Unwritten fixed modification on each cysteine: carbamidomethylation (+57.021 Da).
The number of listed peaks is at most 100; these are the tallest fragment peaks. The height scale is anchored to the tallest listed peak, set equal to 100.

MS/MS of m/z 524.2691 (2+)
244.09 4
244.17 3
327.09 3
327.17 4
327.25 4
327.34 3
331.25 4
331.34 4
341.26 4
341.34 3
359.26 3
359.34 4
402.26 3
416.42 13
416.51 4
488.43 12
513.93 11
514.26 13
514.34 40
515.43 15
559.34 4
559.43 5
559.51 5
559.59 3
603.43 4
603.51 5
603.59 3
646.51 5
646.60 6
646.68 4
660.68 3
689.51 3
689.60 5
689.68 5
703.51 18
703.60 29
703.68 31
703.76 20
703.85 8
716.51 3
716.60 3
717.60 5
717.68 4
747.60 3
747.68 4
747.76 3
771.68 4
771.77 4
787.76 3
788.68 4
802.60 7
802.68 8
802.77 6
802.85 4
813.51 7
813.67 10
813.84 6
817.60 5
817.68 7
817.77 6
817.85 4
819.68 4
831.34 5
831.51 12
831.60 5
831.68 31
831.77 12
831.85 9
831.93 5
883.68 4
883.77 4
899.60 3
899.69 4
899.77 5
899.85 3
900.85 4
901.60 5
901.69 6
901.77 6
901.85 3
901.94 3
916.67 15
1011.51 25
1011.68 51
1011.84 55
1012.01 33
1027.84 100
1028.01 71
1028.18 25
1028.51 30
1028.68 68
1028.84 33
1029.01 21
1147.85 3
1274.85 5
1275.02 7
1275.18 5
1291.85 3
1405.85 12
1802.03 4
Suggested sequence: DTQGSVEALK (confidence 80%)
Precursor neutral mass: 1046.524 Da
Labelled peaks:
327.25  b(3)-18
331.34  y(3)
402.26  b(4)
416.42  y(8)^2
559.43  y(5)
646.60  y(6)
689.51  a(7)
703.68  y(7)
717.60  b(7)
788.68  b(8)
813.67  y(8)-18
831.68  y(8)
883.68  b(9)-18
901.69  b(9)

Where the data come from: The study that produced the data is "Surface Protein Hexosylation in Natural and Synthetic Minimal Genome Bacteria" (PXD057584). Species in the dataset: Mycoplasmoides genitalium G37 and Mycoplasma mycoides subsp. capri str. GM12. The study tests whether the surface protein hexosylation system, which uses hexoses cleaved from exogenous oligosaccharides, is conserved in minimal-genome mycoplasmas, including the synthetic minimal bacterium JCVI-Syn3A. Membrane-enriched proteins were digested and analysed by LC-MS/MS to find hexosylated peptides and sites. Sample conditions: strain: JCVI-Syn3A; material: membrane-enriched cell fraction; genotype: synthetic minimal genome; medium: SP4 medium with 3 mg/mL maltose; time: stationary phase; extract: trypsin/Lys-C digest, C18 cleanup. Proteins were cut into peptides with trypsin. Note that the instrument was LTQ Orbitrap Velos Pro. Low-resolution MS/MS; allow 0.5 m/z on fragment masses.